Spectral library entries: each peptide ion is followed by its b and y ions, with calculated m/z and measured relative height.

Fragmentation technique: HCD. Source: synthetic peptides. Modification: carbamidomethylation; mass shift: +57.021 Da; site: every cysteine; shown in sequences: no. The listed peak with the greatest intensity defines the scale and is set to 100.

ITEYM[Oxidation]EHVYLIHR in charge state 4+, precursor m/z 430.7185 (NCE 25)
156.5926;2 y2^2
175.1190;9 y1
213.1346;3 y3^2
215.1390;16 b2
269.6766;2 y4^2
312.1779;14 y2
351.2083;6 y5^2
400.7425;4 y6^2
405.2097;2 y9^3
425.2619;21 y3
459.5642;12 y10^3
469.2720;7 y7^2
502.5784;2 y11^3
510.2288;2 b8^2
533.7933;6 y8^2
536.2609;25 y12^3
538.3460;12 y4
607.3110;22 y9^2
688.8427;100 y10^2
701.4093;17 y5
753.3639;17 y11^2
800.4777;7 y6
1066.5792;3 y8

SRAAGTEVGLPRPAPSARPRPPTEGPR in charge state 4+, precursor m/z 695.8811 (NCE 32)
175.1190;27 y1
244.1404;21 b2
329.1932;100 y3
503.7751;31 y9^2
592.3272;24 b18^3
598.3307;41 b12^2
670.3766;20 y19^3
673.3264;70 b7
676.7119;23 b20^3
703.3994;88 y20^3
753.3890;29 y7
793.4315;42 y15^2
799.1033;39 y23^3
818.1104;95 b24^3
822.7823;18 y24^3
829.4163;19 b9
846.4614;70 y25^3
942.5003;15 b10

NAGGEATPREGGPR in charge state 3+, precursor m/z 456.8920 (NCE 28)
175.1190;1 y1
186.0873;9 b2
243.1088;1 b3
300.1302;1 b4
384.7092;4 y7^2
386.2146;1 y4
435.2330;4 y8^2
470.7516;15 y9^2
515.2573;1 y5
535.2729;4 y10^2
563.7836;15 y11^2
592.2944;100 y12^2
597.7785;1 b13^2
627.8129;14 y13^2